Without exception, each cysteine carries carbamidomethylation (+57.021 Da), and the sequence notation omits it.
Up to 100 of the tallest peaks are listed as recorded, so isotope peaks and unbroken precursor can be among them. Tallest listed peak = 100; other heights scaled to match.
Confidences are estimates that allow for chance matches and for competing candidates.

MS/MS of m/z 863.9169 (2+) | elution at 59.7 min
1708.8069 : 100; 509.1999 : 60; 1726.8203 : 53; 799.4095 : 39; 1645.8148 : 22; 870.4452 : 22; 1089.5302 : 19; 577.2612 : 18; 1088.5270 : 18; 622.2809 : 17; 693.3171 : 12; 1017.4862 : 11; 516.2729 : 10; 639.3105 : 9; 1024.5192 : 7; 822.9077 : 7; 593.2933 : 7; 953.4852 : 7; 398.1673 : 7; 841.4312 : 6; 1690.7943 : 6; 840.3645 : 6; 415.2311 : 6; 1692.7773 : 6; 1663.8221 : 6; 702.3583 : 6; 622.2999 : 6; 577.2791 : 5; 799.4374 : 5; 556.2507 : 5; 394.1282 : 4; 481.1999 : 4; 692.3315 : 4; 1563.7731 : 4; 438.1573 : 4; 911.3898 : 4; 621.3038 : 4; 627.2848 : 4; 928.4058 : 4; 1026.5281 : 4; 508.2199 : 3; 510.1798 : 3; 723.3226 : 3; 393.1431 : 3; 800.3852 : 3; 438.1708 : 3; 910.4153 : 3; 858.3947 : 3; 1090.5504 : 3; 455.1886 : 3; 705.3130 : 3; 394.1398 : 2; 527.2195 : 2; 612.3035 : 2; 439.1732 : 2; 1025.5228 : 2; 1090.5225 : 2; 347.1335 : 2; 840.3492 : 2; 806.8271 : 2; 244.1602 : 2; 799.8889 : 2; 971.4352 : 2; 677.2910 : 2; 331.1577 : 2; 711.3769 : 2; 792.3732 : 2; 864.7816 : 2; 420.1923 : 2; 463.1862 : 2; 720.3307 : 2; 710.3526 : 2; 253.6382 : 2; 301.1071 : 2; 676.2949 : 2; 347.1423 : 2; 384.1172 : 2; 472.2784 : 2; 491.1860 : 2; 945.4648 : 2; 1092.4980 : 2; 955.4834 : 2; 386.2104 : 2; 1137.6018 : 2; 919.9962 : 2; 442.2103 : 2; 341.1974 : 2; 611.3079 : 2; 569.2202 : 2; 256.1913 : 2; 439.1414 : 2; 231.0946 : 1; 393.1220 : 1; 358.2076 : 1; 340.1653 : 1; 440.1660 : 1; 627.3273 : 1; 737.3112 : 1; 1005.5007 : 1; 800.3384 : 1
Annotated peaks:
- y3, 358.21
- int(PDNA), 398.17
- y4, 415.23
- b4-NH3, 438.16
- int(PWTG), 442.21
- b4, 455.19
- b5-H2O, 508.22
- b5-NH3, 509.20
- y5, 516.27
- int(PWTGN), 556.25
- b6-H2O, 621.30
- b6-NH3, 622.28
- b6, 639.31
- b7-H2O, 692.33
- b7-NH3, 693.32
- y6, 702.36
- b7, 710.35
- y7, 799.41
- y15++, 799.89
- y15++ 13C, 800.39
- b8-NH3, 840.35
- y8, 870.45
- b9-H2O, 910.42
- b9-NH3, 911.39
- b9, 928.41
- y9-CH4SO, 953.49
- y9, 1017.49
- y10-CH4SO, 1024.52
- y10-CH4SO 13C, 1025.52
- y10, 1088.53
- y10 13C, 1089.53
- y11-CH4SO, 1137.60
- parent, 1726.82
Top candidate: QPDNAIAM(+15.99)APWTGNPK - near certain, 99%
PTMs: oxidation on M8; Formula: C75H115N21O24S; Monoisotopic mass: 1725.8145 Da; Explained intensity: 52%; Backbone bonds with an ion: 10 of 15; Precursor neutral mass: 1725.819 Da

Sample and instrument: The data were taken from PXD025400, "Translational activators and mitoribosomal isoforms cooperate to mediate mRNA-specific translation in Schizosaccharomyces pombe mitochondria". organism=Schizosaccharomyces pombe 927. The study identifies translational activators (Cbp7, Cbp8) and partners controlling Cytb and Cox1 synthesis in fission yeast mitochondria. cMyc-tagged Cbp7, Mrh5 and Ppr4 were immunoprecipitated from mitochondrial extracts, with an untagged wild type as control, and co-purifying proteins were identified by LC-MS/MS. Sample details: material: mitochondria; extract: anti-cMyc immunoprecipitate. Proteins were subjected to digestion with trypsin. Mass spectrometer used: timsTOF Pro.